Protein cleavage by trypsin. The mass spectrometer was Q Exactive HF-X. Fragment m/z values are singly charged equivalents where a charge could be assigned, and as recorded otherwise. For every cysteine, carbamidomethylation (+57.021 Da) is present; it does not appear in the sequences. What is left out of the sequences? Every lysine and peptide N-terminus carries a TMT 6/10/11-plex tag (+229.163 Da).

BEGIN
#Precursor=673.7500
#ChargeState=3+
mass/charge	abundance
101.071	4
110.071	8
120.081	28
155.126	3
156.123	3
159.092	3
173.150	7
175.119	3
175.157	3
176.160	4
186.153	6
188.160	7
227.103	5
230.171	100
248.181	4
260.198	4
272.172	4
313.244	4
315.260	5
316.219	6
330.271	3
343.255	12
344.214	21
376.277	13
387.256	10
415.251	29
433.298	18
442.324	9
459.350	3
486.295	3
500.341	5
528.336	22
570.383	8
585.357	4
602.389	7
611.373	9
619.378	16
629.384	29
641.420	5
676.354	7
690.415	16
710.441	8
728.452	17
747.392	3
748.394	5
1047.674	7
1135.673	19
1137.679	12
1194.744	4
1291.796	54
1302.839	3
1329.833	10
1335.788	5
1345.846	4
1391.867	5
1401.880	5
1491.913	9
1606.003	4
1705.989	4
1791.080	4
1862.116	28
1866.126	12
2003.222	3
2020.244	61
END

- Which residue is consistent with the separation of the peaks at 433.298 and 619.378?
  They sit 186.080 apart, and that matches tryptophan (W) (residue mass 186.079).

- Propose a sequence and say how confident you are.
  NAITVPFKAWGK
Reliability: secure
Alternatives: none found

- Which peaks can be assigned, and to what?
  F immonium: 120.08
W immonium: 159.09
intact tag: 230.17
a1: 316.22
b1: 344.21
y1: 376.28
a2: 387.26
b2: 415.25
y2: 433.30
a3: 500.34
b3: 528.34
int. PFK: 602.39
b4-H2O: 611.37
y3: 619.38
b4: 629.38
y4: 690.42
b5-H2O: 710.44
b5: 728.45
y5: 1047.67
y6: 1194.74
y7: 1291.80
b8: 1329.83
y9: 1491.91

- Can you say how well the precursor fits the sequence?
  The calculated m/z comes out at 673.7501, for an error of -0.2 ppm.